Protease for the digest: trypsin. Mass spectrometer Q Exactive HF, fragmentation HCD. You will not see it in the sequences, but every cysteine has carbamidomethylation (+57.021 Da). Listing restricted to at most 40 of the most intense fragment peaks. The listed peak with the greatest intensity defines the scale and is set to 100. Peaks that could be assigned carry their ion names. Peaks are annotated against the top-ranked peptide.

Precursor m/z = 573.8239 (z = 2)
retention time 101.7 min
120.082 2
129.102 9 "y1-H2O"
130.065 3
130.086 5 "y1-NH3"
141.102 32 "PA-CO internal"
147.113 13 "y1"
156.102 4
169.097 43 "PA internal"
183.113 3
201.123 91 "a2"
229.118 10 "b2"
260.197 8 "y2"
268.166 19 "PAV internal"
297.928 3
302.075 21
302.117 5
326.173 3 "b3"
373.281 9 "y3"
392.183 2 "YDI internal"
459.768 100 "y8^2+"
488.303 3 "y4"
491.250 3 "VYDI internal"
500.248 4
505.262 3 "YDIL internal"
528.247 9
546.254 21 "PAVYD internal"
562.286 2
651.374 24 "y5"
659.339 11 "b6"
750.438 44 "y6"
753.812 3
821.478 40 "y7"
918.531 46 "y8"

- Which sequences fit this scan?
  DIPAVYDILK
Assignment confidence: very strong

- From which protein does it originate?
  Tryptophan--tRNA ligase (BSQ50_11245, A0A3Q8CDU9, Liquorilactobacillus nagelii), residues 300 to 309; number of other genes with the same peptide: 1.

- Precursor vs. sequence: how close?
  Compared with the calculated m/z (573.8239), the error amounts to 0.0 ppm.